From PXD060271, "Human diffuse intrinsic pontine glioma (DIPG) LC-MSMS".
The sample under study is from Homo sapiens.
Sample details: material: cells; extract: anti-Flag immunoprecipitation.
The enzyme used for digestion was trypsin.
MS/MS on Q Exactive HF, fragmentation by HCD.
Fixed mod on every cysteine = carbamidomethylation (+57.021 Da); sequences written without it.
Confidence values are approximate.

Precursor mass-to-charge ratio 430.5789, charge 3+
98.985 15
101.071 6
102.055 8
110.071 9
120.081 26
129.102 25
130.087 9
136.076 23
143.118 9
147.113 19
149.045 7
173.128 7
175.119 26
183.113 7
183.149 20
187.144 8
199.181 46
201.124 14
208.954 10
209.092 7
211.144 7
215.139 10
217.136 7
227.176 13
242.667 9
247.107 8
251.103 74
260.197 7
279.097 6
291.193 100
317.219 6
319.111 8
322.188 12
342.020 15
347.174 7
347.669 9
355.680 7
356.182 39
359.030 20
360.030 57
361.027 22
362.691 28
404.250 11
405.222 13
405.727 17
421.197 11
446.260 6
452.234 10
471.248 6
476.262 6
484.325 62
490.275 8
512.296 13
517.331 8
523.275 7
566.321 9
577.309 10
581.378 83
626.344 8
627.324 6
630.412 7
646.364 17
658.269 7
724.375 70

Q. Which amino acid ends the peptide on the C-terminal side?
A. R = arginine.

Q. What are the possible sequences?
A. LIEPIPDSHIR (near certain)

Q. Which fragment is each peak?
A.
102.055: immonium E
110.071: immonium H
175.119: y1
199.181: a2
227.176: b2
362.691: y6 2+
512.296: y4
523.275: y9-H2O 2+
627.324: y5
724.375: y6